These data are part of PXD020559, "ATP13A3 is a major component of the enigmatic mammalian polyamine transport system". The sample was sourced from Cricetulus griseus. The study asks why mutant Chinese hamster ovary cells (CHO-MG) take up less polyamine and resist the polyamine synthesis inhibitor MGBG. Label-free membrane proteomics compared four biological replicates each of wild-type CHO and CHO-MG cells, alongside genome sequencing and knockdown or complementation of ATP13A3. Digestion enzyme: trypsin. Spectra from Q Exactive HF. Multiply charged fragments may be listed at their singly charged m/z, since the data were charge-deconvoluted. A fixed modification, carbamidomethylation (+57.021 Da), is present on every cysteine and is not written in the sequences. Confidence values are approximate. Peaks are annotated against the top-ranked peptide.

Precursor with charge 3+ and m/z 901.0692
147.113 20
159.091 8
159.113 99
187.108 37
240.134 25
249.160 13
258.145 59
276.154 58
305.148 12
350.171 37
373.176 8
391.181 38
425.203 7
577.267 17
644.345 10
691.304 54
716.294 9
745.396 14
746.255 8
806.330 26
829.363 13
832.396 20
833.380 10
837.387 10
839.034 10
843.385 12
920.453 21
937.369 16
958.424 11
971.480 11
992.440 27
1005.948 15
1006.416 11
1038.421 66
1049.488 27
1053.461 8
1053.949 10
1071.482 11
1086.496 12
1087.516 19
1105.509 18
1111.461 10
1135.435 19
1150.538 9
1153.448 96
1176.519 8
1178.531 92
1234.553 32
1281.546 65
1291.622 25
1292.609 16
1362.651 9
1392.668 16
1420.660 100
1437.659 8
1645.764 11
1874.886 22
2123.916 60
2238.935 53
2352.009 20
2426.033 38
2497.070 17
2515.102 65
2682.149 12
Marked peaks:
147.113  y1
159.091  immonium W
159.113  a2
187.108  b2
258.145  y2-H2O
276.154  y2
350.171  b3
373.176  y3-H2O
391.181  y3
577.267  y4
691.304  y5
806.330  y6
832.396  b14 2+
839.034  y20 3+
920.453  b8
937.369  y7
1005.948  b17 2+
1038.421  y8
1049.488  b9
1053.461  y17-H2O 2+
1111.461  y18-NH3 2+
1135.435  y9-H2O
1150.538  a10
1153.448  y9
1176.519  y19 2+
1178.531  b10
1281.546  y10
1291.622  b11
1392.668  a12
1420.660  b12
1645.764  b14-H2O
2123.916  y17
2238.935  y18
2352.009  y19
2426.033  b20
2497.070  y20-H2O
2515.102  y20
Possible sequences:
- SVYIDARDEELEKDTMDNWDEK (0.99)
PTMs: none
Monoisotopic mass: 2700.1861 Da
Mass error: -0.1 ppm
Explained intensity: 78%
Backbone bonds with an ion: 18 of 21